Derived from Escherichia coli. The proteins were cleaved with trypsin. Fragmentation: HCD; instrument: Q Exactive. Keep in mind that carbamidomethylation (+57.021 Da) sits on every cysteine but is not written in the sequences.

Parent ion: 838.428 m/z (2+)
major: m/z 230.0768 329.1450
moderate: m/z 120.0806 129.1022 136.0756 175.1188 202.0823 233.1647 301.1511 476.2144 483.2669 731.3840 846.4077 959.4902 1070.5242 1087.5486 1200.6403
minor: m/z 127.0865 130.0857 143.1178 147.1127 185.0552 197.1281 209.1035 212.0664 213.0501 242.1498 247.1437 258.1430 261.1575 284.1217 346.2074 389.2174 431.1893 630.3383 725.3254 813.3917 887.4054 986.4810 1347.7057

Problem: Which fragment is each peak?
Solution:
y1 147.1127
y3 346.2074
y4 483.2669
y5 630.3383
y6 731.3840
y7 846.4077
y8 959.4902
y9 1087.5486
y10 1200.6403
y11 1347.7057
b2 230.0768
b3 329.1450
b4 476.2144
y1-H2O 129.1022
y1-NH3 130.0857
y2-NH3 258.1430
y9-NH3 1070.5242
b2-H2O 212.0664
b2-NH3 213.0501
a2 202.0823
a3 301.1511
internal HA 209.1035
internal FI-CO 233.1647
internal IQ 242.1498
internal VF 247.1437
internal FI 261.1575
internal FIQ 389.2174
immonium F 120.0806

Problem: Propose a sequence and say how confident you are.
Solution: DNVFIQLDTFHAQK, firm, 99%

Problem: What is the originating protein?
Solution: 2-oxo-tetronate isomerase (otnI, Q46891), residues 171 to 184.

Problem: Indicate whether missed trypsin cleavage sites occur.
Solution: It has none.

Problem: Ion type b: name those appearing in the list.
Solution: b2, b3 and b4.